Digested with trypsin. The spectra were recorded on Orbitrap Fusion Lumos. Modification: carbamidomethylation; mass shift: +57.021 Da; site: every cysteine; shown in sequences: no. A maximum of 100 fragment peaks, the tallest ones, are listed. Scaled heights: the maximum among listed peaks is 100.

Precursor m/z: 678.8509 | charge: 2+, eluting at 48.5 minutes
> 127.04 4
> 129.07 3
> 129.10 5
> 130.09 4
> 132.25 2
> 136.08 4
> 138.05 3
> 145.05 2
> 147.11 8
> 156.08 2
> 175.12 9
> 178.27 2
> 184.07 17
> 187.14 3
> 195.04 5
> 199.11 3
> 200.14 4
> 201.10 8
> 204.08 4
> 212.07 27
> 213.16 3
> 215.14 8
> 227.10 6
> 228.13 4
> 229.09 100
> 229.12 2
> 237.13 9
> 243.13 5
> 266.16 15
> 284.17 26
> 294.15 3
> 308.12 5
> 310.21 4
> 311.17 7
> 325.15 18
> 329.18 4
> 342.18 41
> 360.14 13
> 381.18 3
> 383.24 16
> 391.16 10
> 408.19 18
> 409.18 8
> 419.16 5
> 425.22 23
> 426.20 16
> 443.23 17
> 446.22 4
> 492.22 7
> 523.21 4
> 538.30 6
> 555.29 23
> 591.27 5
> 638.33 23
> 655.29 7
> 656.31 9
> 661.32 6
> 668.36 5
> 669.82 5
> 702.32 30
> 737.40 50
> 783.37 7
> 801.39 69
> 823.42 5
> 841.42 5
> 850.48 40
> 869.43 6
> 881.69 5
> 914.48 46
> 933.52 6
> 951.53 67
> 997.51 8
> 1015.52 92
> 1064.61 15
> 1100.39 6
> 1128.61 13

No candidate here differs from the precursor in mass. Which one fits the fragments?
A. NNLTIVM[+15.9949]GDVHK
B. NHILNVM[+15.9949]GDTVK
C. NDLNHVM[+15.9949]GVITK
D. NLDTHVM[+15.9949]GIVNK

Select A (NNLTIVM[+15.9949]GDVHK).

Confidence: 99%
Peak identities:
147.11  y1
284.17  y2
383.24  y3
555.29  y5
702.32  y6
801.39  y7
914.48  y8
1015.52  y9
1128.61  y10
229.09  b2
342.18  b3
443.23  b4
129.10  y1-18
130.09  y1-17
266.16  y2-18
638.33  y6-64
737.40  y7-64
783.37  y7-18
850.48  y8-64
951.53  y9-64
997.51  y9-18
1064.61  y10-64
212.07  b2-17
325.15  b3-17
425.22  b4-18
426.20  b4-17
538.30  b5-18
841.42  b8-18
201.10  a2
187.14  int(LT-28)
200.14  int(NL-28)
213.16  int(IV)
215.14  int(LT)
228.13  int(NL)
237.13  int(VH)
311.17  int(NLT-18)
329.18  int(NLT)
419.16  int(VM[+15.9949]GD)